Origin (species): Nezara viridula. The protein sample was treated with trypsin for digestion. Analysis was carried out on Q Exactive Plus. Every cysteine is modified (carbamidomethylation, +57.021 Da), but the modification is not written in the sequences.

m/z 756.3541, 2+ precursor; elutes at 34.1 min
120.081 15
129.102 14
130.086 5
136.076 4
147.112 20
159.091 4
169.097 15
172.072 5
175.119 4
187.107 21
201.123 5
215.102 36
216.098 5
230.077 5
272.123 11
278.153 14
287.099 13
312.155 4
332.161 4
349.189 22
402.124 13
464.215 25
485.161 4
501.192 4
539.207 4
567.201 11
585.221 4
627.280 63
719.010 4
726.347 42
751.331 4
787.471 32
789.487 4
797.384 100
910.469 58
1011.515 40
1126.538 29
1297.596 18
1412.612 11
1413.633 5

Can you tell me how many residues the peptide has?
14 residues.

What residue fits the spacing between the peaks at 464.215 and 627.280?
The gap comes to 163.065. The residue that fits is tyrosine (Y), residue mass 163.063.

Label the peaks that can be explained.
- 147.112: y1 +K
- 278.153: y2 +M
- 349.189: y3 +A
- 464.215: y4 +D
- 627.280: y5 +Y
- 726.347: y6 +V
- 797.384: y7 +A
- 910.469: y8 +L
- 1011.515: y9 +T
- 1126.538: y10 +D
- 1297.596: y12 +GN
- 215.102: b2 +VD
- 272.123: b3 +G
- 501.192: b5 +ND
- 129.102: y1-H2O
- 130.086: y1-NH3
- 332.161: y3-NH3
- 187.107: a2
- 172.072: int. GN
- 230.077: int. ND
- 287.099: int. DGN
- 402.124: int. DGND
- 136.076: imm. Y

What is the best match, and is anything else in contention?
VDGNDTLAVYDAMK (99%)

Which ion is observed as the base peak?
What appears at m/z 797.384 is y7, namely the last 7 residues (AVYDAMK), charge 1+.